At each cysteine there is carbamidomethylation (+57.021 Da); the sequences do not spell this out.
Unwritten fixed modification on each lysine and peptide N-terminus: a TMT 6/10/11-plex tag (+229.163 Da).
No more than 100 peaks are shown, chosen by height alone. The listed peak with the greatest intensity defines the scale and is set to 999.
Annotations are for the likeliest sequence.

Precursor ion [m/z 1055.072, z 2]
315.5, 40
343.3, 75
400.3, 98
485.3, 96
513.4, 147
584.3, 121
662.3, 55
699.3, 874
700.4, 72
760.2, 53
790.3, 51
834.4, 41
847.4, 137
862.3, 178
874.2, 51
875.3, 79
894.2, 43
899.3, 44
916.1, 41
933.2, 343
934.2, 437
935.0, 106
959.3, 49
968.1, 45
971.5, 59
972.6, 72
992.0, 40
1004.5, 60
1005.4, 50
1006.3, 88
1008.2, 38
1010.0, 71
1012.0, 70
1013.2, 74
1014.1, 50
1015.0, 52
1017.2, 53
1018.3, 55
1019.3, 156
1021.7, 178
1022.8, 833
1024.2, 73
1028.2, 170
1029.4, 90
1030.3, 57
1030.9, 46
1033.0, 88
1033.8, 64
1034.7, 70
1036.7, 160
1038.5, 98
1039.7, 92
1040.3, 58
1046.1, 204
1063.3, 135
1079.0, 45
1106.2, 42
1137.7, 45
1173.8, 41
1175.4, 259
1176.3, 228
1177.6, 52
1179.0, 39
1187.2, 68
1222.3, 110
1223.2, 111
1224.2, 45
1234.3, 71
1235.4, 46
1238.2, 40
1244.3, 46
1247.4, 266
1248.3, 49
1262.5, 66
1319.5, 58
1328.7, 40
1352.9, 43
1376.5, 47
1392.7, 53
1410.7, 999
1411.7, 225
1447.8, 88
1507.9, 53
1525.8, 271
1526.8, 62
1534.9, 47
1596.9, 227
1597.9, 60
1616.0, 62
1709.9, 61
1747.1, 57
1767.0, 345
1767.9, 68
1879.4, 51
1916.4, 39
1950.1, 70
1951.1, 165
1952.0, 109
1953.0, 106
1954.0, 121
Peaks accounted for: b2 (400.3); a3 (485.3); b3 (513.4); b4 (584.3); y6 (662.3); b5 (699.3); b5+i (700.4); y8 (790.3); a6 (834.4); y9 (847.4); b6 (862.3); b7 (933.2); y10 (934.2); y10+i (935.0); p-18^2 (1046.1); y11 (1063.3); b9 (1175.4); y13 (1247.4); y13+i (1248.3); b10 (1262.5); b11 (1319.5); b12 (1376.5); y14-18 (1392.7); y14 (1410.7); y14+i (1411.7); b13 (1447.8); y15 (1525.8); y15+i (1526.8); y16 (1596.9); y16+i (1597.9); y17 (1709.9); y18 (1767.0); y18+i (1767.9)
Best match: IGLADYALESGGASVISTR (near certain, 99%)
PTMs: only the fixed ones; Theoretical neutral mass: 2108.1316 Da; Bond coverage: 13 of 18; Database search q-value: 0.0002; Protein: SUN domain-containing protein 2 (SUN2, Q9UH99); Position in protein: 544-562; Protein's organism: Homo sapiens; Residues the ladder does not order: S14-R19

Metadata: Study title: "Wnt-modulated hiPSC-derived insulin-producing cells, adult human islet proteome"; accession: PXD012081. The sample was obtained from Homo sapiens. Recorded for this sample: run type: fraction series; material: hiPSC-derived pancreatic endocrine cells and adult pancreatic islets (mixed in TMT pool); extract: basic pH reversed-phase peptide fraction. The peptides come from proteins digested with trypsin. Spectra were acquired by CID fragmentation; the instrument was Orbitrap Fusion. Fragment masses are of low resolution, good to about 0.5 m/z.